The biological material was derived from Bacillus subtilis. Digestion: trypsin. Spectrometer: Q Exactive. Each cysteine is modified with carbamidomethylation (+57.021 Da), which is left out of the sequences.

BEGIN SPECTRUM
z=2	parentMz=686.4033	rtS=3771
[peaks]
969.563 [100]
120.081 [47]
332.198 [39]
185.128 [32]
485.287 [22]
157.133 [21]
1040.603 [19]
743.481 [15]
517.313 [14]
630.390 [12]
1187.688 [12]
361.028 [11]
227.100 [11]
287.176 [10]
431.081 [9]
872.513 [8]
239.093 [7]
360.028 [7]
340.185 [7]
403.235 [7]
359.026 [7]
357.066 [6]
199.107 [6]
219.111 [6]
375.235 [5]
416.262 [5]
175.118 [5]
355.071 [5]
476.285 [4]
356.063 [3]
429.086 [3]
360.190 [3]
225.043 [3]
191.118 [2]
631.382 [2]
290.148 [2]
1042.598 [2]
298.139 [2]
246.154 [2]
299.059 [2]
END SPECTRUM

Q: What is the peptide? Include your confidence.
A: ALFAPELLTGLAR
Chance of being right: 95%

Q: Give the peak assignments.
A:
- imm F, 120.081
- a2, 157.133
- y1, 175.118
- b2, 185.128
- int. FA-28, 191.118
- int. PE-28, 199.107
- int. FA, 219.111
- int. PE, 227.100
- y2, 246.154
- int. APE, 298.139
- b3, 332.198
- int. PEL, 340.185
- a4, 375.235
- b4, 403.235
- y4, 416.262
- y9-18(2+), 476.285
- y9(2+), 485.287
- y5, 517.313
- y6, 630.390
- y7, 743.481
- y8, 872.513
- y9, 969.563
- y10, 1040.603
- y11, 1187.688

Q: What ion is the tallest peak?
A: mz=969.563; ion=y9; description=the last 9 residues (PELLTGLAR), charge 1+

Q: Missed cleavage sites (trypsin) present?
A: None were missed.

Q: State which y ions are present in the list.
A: y1, y2, y4, y5, y6, y7, y8, y9, y10 and y11.

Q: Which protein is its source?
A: Uncharacterized carboxylase YngE (yngE, O31825), residues 297 to 309.